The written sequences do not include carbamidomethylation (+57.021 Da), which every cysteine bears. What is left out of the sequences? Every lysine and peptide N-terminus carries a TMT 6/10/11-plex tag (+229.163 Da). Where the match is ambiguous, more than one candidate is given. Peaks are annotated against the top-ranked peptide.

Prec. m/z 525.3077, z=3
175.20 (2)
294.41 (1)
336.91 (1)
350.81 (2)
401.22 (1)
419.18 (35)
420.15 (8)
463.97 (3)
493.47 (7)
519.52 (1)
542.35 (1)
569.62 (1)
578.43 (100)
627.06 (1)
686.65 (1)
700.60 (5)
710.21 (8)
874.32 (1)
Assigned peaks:
m/z 419.18: y3 +PFR
m/z 874.32: y7
m/z 350.81: b2^2+ +KL
m/z 463.97: b4^2+ +PE
m/z 578.43: b6^2+ +ND
m/z 420.15: y3 isotope
Proposed sequence: KLPENDPFR (secure, 99%)
PTMs: only the fixed ones
Chemical formula: C66[13C]8H118N16[15N]2O19
Calculated mass: 1572.9030 Da
Cleavages seen: 3 of 8
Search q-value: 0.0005
Taxon: Paratrimastix pyriformis
Stretches of unproven order: K1-L2, P3-E4, N5-D6, P7-R9

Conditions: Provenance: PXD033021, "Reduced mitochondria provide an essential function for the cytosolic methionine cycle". Source species: Paratrimastix pyriformis. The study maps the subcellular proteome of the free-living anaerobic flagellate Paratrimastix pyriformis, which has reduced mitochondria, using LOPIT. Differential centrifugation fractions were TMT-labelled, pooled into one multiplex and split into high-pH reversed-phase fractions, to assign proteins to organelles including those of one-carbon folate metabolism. Recorded for this sample: material: cells; tmt channels: differential centrifugation subcellular fractions (LOPIT). The proteins had been digested by trypsin. Run on Orbitrap Fusion, fragmented with CID. The fragment scans are low resolution (about ±0.5 m/z).